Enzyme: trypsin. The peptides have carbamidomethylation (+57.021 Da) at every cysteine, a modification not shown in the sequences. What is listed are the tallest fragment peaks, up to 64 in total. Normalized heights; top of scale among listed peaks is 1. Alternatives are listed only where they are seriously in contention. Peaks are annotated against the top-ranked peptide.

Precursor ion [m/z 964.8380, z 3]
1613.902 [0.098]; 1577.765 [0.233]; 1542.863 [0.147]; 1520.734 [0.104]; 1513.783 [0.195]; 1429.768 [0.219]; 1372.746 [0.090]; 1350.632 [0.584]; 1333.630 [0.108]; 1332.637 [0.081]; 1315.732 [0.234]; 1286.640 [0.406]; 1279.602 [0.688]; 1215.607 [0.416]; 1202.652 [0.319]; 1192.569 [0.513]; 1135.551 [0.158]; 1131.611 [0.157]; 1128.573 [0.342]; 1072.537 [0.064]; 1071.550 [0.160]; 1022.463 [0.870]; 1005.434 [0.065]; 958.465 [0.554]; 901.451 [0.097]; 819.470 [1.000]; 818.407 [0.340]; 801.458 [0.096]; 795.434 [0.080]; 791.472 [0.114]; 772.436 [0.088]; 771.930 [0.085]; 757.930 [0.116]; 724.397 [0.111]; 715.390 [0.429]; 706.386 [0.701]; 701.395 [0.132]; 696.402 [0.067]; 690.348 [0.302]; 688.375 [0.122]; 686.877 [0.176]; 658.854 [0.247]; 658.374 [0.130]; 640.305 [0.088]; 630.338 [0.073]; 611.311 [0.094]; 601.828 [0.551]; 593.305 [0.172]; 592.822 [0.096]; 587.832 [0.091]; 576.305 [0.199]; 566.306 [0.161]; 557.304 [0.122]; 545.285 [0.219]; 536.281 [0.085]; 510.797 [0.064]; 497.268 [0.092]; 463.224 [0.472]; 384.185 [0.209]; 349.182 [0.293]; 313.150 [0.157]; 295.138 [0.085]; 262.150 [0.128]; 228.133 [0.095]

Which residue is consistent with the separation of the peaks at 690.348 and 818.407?
The separation is 128.059, consistent with glutamine (Q) at residue mass 128.059.

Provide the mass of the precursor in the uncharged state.
The calculation (m/z − 1.00728) × 3 returns 2891.492 Da.

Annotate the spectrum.
y2 262.150, y3 349.182, y4 463.224, y5 576.305, y6 690.348, y7 818.407, y9 1022.463, y10 1135.551, y11 1192.569, y12 1279.602, y12^2 640.305, y13 1350.632, y15 1520.734, y16 1577.765, b7 706.386, b8 819.470, b11 1131.611, b11^2 566.306, b12 1202.652, b12^2 601.828, b13 1315.732, b13^2 658.374, b14 1372.746, b14^2 686.877, b15 1429.768, b15^2 715.390, b16 1542.863, b16^2 771.930, b17 1613.902, y8-CH4SO 901.451, y9-CH4SO 958.465, y9-NH3 1005.434, y10-CH4SO 1071.550, y11-CH4SO 1128.573, y12-CH4SO 1215.607, y13-CH4SO 1286.640, y13-H2O 1332.637, y13-NH3 1333.630, b7-H2O 688.375, b8-H2O 801.458, b11-H2O^2 557.304, b12-H2O^2 592.822, b12-NH3^2 593.305, a8 791.472, internal-NL 228.133, internal-PSQ-H2O 295.138, internal-PSQ 313.150, internal-PSQA 384.185, internal-PSQAL 497.268, b16^2+i 772.436

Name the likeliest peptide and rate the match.
1. LPLSHSALPSQALGGIASGLGM(ox)QNLNSSR [very strong]